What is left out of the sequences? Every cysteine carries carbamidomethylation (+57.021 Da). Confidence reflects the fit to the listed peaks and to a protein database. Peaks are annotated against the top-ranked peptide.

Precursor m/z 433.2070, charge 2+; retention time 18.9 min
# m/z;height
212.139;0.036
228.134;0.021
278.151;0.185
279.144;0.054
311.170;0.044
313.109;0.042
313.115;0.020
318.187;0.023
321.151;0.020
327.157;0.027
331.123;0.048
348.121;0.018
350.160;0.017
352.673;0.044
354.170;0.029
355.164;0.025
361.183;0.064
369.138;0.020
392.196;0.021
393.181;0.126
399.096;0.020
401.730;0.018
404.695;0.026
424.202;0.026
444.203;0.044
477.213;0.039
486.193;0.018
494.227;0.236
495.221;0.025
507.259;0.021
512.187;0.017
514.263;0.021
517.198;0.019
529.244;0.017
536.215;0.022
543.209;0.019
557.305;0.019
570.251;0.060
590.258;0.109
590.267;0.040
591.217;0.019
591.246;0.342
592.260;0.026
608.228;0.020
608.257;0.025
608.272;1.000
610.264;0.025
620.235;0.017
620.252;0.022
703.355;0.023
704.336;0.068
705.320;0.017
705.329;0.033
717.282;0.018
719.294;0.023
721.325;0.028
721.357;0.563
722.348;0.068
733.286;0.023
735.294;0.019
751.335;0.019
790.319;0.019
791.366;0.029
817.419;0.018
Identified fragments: y2 +MK 278.151, y3 +D 393.181, y4 +T 494.227, y5 +N 608.272, y6 +L 721.357, y6 2+ 361.183, y7 2+ +S 404.695, b7 719.294, y5-H2O 590.258, y5-NH3 591.246, y6-H2O 703.355, y6-NH3 704.336, y6-NH3 2+ 352.673, y7-NH3 791.366, b4-NH3 355.164, b6-H2O 570.251, p-H2O 2+ 424.202, internal LN 228.134, internal NTD-H2O 313.115, internal NTD 331.123, internal TDM 348.121
Leading candidate: GSLNTDMK
Reliability: confident
Chemical formula: C34H60N10O14S; Monoisotopic mass: 864.4011 Da; Precursor mass error: -1.9 ppm; Share of listed intensity explained: 73%; Backbone bonds with an ion: 7 of 7; Source protein: Tubulin-like protein CetZ (NEF87_000709, A0ABY6HLN9); Location: 243-250; Order taken from the database: none

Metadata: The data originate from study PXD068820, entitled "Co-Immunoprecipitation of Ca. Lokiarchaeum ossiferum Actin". The analysed material came from Candidatus Lokiarchaeum ossiferum. Proteolysis was carried out with trypsin. For these measurements the instrument was timsTOF HT.